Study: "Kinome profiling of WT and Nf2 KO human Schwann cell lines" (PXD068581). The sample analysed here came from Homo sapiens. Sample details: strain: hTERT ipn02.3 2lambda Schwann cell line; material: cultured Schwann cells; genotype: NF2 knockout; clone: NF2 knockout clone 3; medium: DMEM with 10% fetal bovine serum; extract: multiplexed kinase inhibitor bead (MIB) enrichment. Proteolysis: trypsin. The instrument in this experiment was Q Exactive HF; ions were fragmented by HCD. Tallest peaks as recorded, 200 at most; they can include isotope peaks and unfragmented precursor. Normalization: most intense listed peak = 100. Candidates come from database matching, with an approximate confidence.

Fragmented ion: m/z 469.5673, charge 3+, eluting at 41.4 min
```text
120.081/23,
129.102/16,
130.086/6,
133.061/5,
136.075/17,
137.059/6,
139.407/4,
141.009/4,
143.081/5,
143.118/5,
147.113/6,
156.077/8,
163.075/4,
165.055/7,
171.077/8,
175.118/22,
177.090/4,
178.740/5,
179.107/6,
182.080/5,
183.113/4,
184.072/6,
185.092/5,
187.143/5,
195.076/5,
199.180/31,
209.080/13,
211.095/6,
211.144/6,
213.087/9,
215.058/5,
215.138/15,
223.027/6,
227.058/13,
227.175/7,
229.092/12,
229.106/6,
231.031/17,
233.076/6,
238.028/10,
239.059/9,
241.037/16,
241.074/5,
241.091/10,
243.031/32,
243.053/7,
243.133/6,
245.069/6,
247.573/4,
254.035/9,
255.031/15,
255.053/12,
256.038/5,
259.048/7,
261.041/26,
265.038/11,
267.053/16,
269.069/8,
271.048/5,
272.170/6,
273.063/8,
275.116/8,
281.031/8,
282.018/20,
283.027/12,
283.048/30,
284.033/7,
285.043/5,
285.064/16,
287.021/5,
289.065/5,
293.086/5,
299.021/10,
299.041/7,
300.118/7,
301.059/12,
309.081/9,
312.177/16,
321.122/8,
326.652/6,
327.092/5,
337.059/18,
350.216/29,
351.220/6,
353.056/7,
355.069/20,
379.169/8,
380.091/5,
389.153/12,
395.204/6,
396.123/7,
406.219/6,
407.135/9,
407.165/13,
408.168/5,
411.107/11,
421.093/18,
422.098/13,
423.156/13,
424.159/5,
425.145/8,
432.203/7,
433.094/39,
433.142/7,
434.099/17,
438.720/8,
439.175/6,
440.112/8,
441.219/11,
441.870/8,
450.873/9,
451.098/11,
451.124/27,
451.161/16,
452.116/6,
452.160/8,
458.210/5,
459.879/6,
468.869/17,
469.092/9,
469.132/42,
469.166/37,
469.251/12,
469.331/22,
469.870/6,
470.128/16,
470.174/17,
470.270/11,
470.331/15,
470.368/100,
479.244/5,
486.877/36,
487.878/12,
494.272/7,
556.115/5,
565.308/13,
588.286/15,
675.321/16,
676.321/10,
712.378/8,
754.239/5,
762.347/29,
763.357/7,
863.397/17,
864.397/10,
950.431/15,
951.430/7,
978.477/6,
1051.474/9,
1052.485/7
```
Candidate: ILETSTSSFEHR
Probability: 99%
Alternatives: none in contention
Mods: none
Chemical formula: C60H95N17O22
Bonds covered: 10 of 11
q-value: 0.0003
Taxon: Homo sapiens
Observed mass: 1405.680 Da
Termini: one end was not made by the enzyme
Fragment assignments:
ion	m/z
y1	175.118
y2	312.177
y3	441.219
y4	588.286
y5	675.321
y6	762.347
y7	863.397
y7(2+)	432.203
y8	950.431
y9	1051.474
b2	227.175
a2	199.180
Imm-F	120.081
y5 13C	676.321
y6 13C	763.357
y7 13C	864.397
y8 13C	951.430
y9 13C	1052.485